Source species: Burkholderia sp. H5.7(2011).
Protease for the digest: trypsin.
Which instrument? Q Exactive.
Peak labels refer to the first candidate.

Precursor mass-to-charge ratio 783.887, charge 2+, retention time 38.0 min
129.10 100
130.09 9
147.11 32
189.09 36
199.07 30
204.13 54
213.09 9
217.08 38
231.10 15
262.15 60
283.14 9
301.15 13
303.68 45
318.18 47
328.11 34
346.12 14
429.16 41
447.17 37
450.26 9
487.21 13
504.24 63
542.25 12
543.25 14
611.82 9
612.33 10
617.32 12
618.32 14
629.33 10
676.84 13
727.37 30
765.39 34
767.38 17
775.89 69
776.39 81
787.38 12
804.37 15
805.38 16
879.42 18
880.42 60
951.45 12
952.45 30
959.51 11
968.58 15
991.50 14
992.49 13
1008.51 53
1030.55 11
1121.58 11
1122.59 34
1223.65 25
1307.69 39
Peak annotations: 147.11 [y1 +K]; 204.13 [y2 +G]; 318.18 [y3 +N]; 504.24 [y5 +GE]; 617.32 [y6 +I]; 879.42 [y8 +DF]; 217.08 [b2 +DT]; 346.12 [b3 +E]; 447.17 [b4 +T]; 129.10 [y1-H2O]; 130.09 [y1-NH3]; 301.15 [y3-NH3]; 487.21 [y5-NH3]; 199.07 [b2-H2O]; 328.11 [b3-H2O]; 429.16 [b4-H2O]; 542.25 [b5-H2O]; 189.09 [a2]
ID: DTETLKDFIGENGK
Estimated confidence: 99%
Chemical formula: C67H107N17O26; Calculated monoisotopic mass: 1565.7573 Da; Intensity explained: 42%; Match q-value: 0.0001; Residues whose order the peaks leave open: D1-T2, L5-K6, D7-F8, G10-E11